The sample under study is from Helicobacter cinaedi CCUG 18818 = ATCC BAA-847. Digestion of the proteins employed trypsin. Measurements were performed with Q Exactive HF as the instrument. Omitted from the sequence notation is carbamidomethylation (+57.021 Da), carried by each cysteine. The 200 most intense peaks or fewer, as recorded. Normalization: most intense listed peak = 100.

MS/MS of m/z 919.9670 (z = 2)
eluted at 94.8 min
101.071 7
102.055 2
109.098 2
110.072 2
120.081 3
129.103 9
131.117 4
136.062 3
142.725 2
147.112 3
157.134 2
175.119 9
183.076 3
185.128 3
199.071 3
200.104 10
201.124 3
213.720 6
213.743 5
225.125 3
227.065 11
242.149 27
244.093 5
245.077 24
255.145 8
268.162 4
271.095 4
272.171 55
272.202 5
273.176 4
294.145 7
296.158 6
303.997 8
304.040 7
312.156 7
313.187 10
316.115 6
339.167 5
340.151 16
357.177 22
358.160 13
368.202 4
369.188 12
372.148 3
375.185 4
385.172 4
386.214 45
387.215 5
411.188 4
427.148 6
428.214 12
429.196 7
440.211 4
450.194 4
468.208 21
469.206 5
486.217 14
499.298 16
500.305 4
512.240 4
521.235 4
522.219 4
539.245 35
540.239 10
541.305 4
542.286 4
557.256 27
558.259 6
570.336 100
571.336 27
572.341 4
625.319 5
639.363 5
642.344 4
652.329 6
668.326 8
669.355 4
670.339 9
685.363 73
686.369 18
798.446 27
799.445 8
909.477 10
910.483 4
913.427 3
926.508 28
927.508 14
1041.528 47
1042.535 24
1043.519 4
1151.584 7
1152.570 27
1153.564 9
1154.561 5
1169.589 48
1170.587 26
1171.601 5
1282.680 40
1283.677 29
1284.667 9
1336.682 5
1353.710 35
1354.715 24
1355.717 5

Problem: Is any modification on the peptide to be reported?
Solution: Modified: yes (deamidation on N11).

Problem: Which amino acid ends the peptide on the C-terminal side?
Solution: Arginine, symbol R.

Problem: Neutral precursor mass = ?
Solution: A neutral mass of 1837.919 Da follows from (m/z − 1.00728) × 2.

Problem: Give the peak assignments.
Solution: 175.12 is y1 | 272.17 is y2 | 386.21 is y3 | 499.30 is y4 | 570.34 is y5 | 685.36 is y6 | 798.45 is y7 | 926.51 is y8 | 1041.53 is y9 | 1169.59 is y10 | 1282.68 is y11 | 1353.71 is y12 | 245.08 is b2 | 358.16 is b3 | 486.22 is b4 | 557.26 is b5 | 670.34 is b6 | 913.43 is b8 | 255.15 is y2-NH3 | 368.20 is y3-H2O | 369.19 is y3-NH3 | 909.48 is y8-NH3 | 1151.58 is y10-H2O | 1152.57 is y10-NH3 | 1336.68 is y12-NH3 | 227.07 is b2-H2O | 340.15 is b3-H2O | 468.21 is b4-H2O | 539.25 is b5-H2O | 652.33 is b6-H2O | 102.06 is a1 | 642.34 is a6 | 157.13 is internal-AL-CO | 185.13 is internal-AL | 200.10 is internal-QA | 242.15 is internal-LQ | 244.09 is internal-QD | 313.19 is internal-LQA | 357.18 is internal-DLQ | 428.21 is internal-DLQA | 101.07 is Imm-Q | 273.18 is y2+i | 387.22 is y3+i | 500.31 is y4+i | 558.26 is b5+i | 571.34 is y5+i | 572.34 is y5+2i | 686.37 is y6+i | 799.45 is y7+i | 910.48 is y8-NH3+i | 927.51 is y8+i | 1042.54 is y9+i | 1153.56 is y10-NH3+i | 1154.56 is y10-NH3+2i | 1170.59 is y10+i | 1283.68 is y11+i | 1354.72 is y12+i | 1355.72 is y12+2i

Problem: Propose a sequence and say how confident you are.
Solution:
1. EDLQALQDQIN[+0.9840]AINPR | very high